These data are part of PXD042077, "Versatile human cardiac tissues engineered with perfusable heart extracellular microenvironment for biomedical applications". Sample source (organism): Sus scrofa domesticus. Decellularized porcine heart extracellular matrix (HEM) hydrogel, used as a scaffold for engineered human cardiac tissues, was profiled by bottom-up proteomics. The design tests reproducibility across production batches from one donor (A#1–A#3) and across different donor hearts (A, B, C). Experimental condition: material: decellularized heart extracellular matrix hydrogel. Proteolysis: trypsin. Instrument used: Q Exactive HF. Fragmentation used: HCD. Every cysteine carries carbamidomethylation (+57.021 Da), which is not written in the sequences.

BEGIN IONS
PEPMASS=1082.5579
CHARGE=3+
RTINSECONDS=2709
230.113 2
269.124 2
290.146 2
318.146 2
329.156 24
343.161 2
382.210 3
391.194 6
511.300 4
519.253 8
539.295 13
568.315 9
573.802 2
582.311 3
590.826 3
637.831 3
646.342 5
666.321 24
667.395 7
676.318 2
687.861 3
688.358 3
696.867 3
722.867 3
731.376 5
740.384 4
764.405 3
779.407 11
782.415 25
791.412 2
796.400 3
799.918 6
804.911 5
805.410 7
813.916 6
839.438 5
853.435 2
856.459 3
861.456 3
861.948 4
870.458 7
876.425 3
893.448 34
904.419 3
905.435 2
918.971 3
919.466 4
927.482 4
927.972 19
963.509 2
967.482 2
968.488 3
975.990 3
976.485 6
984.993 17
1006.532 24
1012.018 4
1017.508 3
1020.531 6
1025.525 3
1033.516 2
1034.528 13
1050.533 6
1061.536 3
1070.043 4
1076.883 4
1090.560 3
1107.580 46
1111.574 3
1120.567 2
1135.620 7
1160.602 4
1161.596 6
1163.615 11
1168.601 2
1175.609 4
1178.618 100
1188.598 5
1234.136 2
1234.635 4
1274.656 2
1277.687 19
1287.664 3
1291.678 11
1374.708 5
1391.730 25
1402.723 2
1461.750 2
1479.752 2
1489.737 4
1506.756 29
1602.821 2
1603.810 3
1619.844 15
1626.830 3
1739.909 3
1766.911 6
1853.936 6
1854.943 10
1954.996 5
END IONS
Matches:
  DGRPLKDGPNIQTSFLDNVATLNIFQTDR - 99%
Formula: C141H225N41O47 | Calculated mass: 3244.6477 Da | Share of listed intensity explained: 90% | Backbone bonds with an ion: 23 of 28 | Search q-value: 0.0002
Marked peaks: {"230.113": "int QT", "269.124": "int GPN", "290.146": "y2+", "329.156": "b3+", "343.161": "int LDN", "382.210": "int GPNI", "391.194": "y3+", "511.300": "a5+", "519.253": "y4+", "539.295": "b5+", "573.802": "b11-NH3++", "582.311": "b11++", "637.831": "b12-NH3++", "646.342": "b12++", "666.321": "y5+", "667.395": "b6+", "687.861": "b13-H2O++", "688.358": "b13-NH3++", "696.867": "b13++", "731.376": "b14-H2O++", "740.384": "b14++", "764.405": "b7-H2O+", "779.407": "y6+", "782.415": "b7+", "804.911": "b15-H2O++", "805.410": "b15-NH3++", "813.916": "b15++", "839.438": "b8+", "861.456": "b16-H2O++", "861.948": "b16-NH3++", "870.458": "b16++", "876.425": "y7-NH3+", "893.448": "y7+", "918.971": "b17-H2O++", "919.466": "b9-NH3+", "927.482": "y16++", "927.972": "b17++", "975.990": "b18-H2O++", "976.485": "b18-NH3++", "984.993": "b18++", "1006.532": "y8+", "1025.525": "b19-H2O++", "1033.516": "b10-NH3+", "1034.528": "b19++", "1050.533": "b10+", "1061.536": "b20-NH3++", "1070.043": "b20++", "1076.883": "prec-NH3+++", "1090.560": "y9-NH3+", "1107.580": "y9+", "1111.574": "b21-H2O++", "1120.567": "b21++", "1135.620": "a11+", "1160.602": "y10-H2O+", "1161.596": "y10-NH3+", "1163.615": "b11+", "1168.601": "b22-NH3++", "1178.618": "y10+", "1234.136": "b23++", "1234.635": "b23++ isotope", "1274.656": "b12-NH3+", "1277.687": "y11+", "1291.678": "b12+", "1374.708": "b13-H2O+", "1391.730": "y12+", "1461.750": "b14-H2O+", "1479.752": "b14+", "1489.737": "y13-NH3+", "1506.756": "y13+", "1602.821": "y14-NH3+", "1619.844": "y14+", "1626.830": "b15+", "1739.909": "b16+", "1766.911": "y15+", "1853.936": "y16+", "1854.943": "b17+", "1954.996": "y17+"}